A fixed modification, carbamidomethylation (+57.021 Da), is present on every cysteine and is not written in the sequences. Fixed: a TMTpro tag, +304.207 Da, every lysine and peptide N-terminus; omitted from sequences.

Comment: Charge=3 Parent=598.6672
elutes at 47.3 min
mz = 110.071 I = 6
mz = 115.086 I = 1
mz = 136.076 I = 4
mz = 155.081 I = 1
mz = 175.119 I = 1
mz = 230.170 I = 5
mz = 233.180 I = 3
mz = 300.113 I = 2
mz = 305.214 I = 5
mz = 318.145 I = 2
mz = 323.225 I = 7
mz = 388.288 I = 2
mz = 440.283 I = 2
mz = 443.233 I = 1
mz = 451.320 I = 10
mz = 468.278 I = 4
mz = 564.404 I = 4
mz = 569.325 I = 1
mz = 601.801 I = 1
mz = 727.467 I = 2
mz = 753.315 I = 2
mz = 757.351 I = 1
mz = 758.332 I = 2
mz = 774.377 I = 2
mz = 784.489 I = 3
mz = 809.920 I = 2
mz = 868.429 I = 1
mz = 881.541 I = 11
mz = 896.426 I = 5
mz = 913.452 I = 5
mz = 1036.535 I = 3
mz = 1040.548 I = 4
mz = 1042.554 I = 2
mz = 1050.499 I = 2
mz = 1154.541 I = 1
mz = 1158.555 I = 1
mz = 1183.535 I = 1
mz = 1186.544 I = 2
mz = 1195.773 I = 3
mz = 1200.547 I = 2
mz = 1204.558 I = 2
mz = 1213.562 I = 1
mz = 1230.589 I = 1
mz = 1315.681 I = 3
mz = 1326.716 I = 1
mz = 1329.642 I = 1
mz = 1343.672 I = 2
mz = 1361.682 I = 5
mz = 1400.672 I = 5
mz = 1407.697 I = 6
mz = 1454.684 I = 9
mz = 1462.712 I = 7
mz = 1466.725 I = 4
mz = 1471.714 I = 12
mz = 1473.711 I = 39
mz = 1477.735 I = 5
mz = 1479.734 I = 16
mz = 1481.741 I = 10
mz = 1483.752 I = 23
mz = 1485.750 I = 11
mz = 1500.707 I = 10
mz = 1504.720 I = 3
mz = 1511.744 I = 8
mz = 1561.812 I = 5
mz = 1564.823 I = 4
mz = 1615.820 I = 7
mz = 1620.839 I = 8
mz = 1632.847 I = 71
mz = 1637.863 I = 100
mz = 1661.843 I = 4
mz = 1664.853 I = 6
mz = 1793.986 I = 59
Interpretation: YECRPGYIK
Match confidence: very likely
Calculated monoisotopic mass: 1792.9791 Da; Intensity explained: 22%; Backbone bonds with an ion: 7 of 8; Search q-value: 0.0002; Precursor neutral mass: 1792.980 Da
Annotated peaks:
451.320	y1+ +K
564.404	y2+ +I
727.467	y3+ +Y
784.489	y4+ +G
881.541	y5+ +P
1326.716	y8+ +ECR
468.278	b1+ +Y
757.351	b3+ +EC
913.452	b4+ +R
1230.589	b7+ +PGY
1343.672	b8+ +I
896.426	b4-NH3+
1050.499	b6-NH3+
1213.562	b7-NH3+
440.283	a1+
569.325	a2+
1315.681	a8+
1793.986	prec+
136.076	immonium Y
305.214	tag ion

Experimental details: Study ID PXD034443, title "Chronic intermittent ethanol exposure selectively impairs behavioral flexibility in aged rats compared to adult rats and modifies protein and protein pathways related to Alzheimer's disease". Sample from Rattus norvegicus. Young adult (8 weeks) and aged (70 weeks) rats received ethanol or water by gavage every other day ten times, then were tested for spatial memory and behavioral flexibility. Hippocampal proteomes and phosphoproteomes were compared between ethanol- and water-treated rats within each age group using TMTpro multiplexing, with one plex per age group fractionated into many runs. Proteolysis was carried out with trypsin. The data come from Q Exactive HF.